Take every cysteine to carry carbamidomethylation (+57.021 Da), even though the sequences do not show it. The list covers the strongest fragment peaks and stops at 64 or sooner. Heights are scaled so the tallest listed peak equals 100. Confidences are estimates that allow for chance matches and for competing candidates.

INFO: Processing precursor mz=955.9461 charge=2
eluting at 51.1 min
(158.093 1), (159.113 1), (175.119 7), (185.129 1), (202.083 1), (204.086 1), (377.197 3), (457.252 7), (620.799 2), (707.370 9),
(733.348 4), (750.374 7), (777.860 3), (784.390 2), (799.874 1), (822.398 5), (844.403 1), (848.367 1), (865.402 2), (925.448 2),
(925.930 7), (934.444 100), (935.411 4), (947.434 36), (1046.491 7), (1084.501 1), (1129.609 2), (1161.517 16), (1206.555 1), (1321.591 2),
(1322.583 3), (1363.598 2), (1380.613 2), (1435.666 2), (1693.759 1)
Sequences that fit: {"LAEQGERFDDMAK(+43.01)AMR": "40%"}
Neutral mass: 1909.878 Da
Peak assignments:
precursor-NH3++ 947.434
b10 1161.517
y1 175.119
b9 1046.491
y6 750.374
y6-NH3 733.348
y3 377.197
y7 865.402
b12 1363.598
b7 784.390
b2 185.129
y1-NH3 158.093

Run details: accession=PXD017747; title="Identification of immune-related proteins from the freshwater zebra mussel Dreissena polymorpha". Taxonomy: Dreissena polymorpha. Proteolysis was carried out with trypsin. The instrument used was Q Exactive HF.